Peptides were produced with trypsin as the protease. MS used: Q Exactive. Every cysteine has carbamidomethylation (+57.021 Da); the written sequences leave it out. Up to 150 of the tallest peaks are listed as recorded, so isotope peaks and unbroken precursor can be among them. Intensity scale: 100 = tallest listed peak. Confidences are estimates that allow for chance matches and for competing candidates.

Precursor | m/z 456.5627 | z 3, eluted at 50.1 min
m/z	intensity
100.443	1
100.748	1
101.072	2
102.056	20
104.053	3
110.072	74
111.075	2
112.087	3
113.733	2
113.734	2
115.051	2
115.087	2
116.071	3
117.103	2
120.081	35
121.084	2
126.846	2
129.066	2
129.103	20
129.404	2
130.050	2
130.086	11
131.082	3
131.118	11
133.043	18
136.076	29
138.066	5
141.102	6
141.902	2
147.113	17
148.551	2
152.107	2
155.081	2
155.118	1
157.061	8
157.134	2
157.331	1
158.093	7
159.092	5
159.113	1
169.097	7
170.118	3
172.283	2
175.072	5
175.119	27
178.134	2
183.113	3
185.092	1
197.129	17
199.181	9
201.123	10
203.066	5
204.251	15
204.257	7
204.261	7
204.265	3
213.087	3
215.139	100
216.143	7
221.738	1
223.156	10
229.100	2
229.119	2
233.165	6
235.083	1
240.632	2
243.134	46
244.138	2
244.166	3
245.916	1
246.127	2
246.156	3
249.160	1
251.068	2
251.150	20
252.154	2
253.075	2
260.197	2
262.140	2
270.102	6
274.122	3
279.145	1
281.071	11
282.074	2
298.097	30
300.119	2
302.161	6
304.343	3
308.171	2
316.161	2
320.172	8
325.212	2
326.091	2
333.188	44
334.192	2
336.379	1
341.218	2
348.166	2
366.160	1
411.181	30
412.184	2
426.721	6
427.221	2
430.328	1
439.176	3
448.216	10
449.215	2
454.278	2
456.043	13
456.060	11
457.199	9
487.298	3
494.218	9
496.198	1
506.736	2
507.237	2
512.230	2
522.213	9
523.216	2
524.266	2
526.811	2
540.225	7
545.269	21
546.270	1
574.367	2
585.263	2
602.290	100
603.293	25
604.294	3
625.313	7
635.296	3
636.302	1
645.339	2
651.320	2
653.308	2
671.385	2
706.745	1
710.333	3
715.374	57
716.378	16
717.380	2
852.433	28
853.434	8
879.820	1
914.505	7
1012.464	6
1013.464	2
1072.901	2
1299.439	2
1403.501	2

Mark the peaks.
y1 +R 175.12, y2 +A 246.16, y3 +S 333.19, y4 +D 448.22, y5 +P 545.27, y6 +G 602.29, y7 +L 715.37, y8 +H 852.43, y8^2 426.72, y9 +C 1012.46, y9^2 506.74, b2 +LE 243.13, b5 +ICH 653.31, y1-NH3 158.09, y3-NH3 316.16, y6-NH3 585.26, b5-H2O 635.30, a2 215.14, a5 625.31, internal GP 155.08, internal DS-CO 175.07, internal PD-CO 185.09, internal DS 203.07, internal PD 213.09, internal HL-CO 223.16, internal IC-CO 246.13, internal HL 251.15, internal CH-CO 270.10, internal IC 274.12, internal CH 298.10, internal PDS 300.12, internal HLG 308.17, internal ICH 411.18, internal ICHL 524.27, internal EICH 540.23, imm E 102.06, imm H 110.07, imm R-NH3 112.09, imm C(cam) 133.04, imm H M+1 111.08, a2 M+1 216.14, b2 M+1 244.14, internal HL M+1 252.15, y3 M+1 334.19, internal ICH M+1 412.18, y8^2 M+1 427.22, y5 M+1 546.27, y6 M+1 603.29, y6 M+2 604.29, b5-H2O M+1 636.30, y7 M+1 716.38, y7 M+2 717.38, y8 M+1 853.43, y9 M+1 1013.46

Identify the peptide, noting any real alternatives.
1. LEICHLGPDSAR, probability 0.99